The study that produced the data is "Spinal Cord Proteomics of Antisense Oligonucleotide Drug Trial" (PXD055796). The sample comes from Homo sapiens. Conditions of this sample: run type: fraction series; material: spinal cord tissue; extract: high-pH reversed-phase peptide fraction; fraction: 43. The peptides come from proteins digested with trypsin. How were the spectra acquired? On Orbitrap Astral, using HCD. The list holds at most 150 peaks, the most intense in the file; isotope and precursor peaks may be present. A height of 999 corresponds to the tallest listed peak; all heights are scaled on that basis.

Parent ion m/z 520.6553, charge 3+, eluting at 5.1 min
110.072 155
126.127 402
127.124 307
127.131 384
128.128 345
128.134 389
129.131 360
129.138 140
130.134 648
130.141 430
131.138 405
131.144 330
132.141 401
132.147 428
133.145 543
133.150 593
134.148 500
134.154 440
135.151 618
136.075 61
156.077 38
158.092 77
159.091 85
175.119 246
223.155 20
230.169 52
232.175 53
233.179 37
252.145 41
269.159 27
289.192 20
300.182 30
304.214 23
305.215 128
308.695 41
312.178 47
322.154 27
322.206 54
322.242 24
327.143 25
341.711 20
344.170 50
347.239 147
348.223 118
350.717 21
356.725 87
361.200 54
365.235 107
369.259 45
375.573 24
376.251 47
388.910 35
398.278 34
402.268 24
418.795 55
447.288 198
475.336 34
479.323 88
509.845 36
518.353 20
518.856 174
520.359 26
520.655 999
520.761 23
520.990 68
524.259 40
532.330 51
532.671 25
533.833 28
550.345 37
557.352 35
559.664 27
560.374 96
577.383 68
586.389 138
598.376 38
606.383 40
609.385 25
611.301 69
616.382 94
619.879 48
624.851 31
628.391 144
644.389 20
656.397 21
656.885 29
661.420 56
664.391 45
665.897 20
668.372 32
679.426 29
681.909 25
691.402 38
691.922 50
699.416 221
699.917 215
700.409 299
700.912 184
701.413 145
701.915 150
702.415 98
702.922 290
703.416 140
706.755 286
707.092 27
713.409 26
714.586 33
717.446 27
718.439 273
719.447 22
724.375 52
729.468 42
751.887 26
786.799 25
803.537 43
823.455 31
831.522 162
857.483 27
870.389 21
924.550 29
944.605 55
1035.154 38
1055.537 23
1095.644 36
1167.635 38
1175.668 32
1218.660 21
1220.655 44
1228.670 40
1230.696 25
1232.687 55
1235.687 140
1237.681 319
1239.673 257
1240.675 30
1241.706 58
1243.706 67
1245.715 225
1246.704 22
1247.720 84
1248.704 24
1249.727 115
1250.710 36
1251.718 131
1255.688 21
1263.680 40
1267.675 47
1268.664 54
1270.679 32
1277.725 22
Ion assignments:
175.119,y1
361.200,y2
524.259,y3
611.301,y4
724.375,y5
823.455,y6
369.259,b1^2+
418.795,b2^2+
475.336,b3^2+
518.856,b4^2+
158.092,y1-17
344.170,y2-17
509.845,b4-18^2+
520.655,parent^3+
136.075,imm(Y)
159.091,imm(W)
305.215,intact tag
126.127,reporter
127.124,reporter
127.131,reporter
128.128,reporter
128.134,reporter
129.131,reporter
129.138,reporter
130.134,reporter
130.141,reporter
131.138,reporter
131.144,reporter
132.141,reporter
132.147,reporter
133.145,reporter
133.150,reporter
134.148,reporter
134.154,reporter
135.151,reporter
520.990,parent^3+ isotope
Best match: [+304.2071]-K[+304.2071]VISYWR
Certainty: high
Precursor mass error: -2.6 ppm | From protein: Epoxide hydrolase 1 (EPHX1, P07099) | Position in protein: 92-98 | Neutral mass: 1558.944 Da | Residues whose order the peaks leave open: none